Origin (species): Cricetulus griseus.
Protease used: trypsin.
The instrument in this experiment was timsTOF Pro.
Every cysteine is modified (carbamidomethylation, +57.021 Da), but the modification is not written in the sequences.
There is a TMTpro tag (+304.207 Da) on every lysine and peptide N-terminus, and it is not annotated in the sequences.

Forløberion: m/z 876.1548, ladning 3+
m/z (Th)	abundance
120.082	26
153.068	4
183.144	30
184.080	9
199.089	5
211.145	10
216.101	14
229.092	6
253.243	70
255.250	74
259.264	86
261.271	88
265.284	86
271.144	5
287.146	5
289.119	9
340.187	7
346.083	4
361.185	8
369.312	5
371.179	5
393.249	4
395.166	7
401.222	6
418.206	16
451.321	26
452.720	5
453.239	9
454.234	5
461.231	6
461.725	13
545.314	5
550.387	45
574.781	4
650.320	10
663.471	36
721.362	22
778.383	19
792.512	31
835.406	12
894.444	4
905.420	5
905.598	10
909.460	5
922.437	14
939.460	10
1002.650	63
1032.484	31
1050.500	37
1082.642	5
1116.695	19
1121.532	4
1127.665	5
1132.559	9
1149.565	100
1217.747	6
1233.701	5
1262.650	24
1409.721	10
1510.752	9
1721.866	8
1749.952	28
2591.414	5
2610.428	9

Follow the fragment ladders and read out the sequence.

The precursor sits at m/z 876.1548 with charge 3+, so the neutral mass is 2625.443 Da.

y series (read from the C-terminus; start 19.018, water plus a proton):
y1 451.321: +432.303 = K(+304.21)
y2 550.387: +99.066 = V
y3 663.471: +113.084 = L/I
y4 792.512: +129.041 = E
y5 905.598: +113.086 = L/I
y6 1002.650: +97.052 = P
y7 1116.695: +114.045 = N
y8 1217.747: +101.052 = T
From the end of the y ladder to the whole peptide (MH+): 1408.70 = an open gap

With a proton (1.007) as the starting point, the b ladder from the N-terminus reads:
b(n) 650.320: +649.313 = an open gap
b(n) 721.362: +71.042 = A
b(n) 778.383: +57.021 = G
b(n) 835.406: +57.023 = G
b(n) 922.437: +87.031 = S
b(n) 1050.500: +128.063 = Q
b(n) 1149.565: +99.065 = V
b(n) 1262.650: +113.085 = L/I
b(n) 1409.721: +147.071 = F
b(n) 1510.752: +101.031 = T
b(n) 1721.866: +211.114 = a gap that fits N + P (order open)

Result: [gap 649.313]AGGSQVLFTNPLELVK, incomplete where a mass is shown. Any L could be I.

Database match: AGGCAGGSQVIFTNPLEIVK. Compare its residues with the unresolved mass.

Gap 649.313 -> (tmtpro)-AGGC(cam) (649.318)
Peptide mass: 2625.445 Da (calculated).

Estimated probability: 0.99
Fragment assignments:
ion	m/z
b10	1149.565
y6	1002.650
y2	550.387
b9	1050.500
y3	663.471
y4	792.512
b9-18	1032.484
imm(F)	120.082
y1	451.321
b11	1262.650
b5	721.362
y7	1116.695
b6	778.383
b8	922.437
b7	835.406
int(PL)	211.145
b4	650.320
y5	905.598
b12	1409.721
b13	1510.752
b15	1721.866
int(PLE)	340.187
y8	1217.747
a8	894.444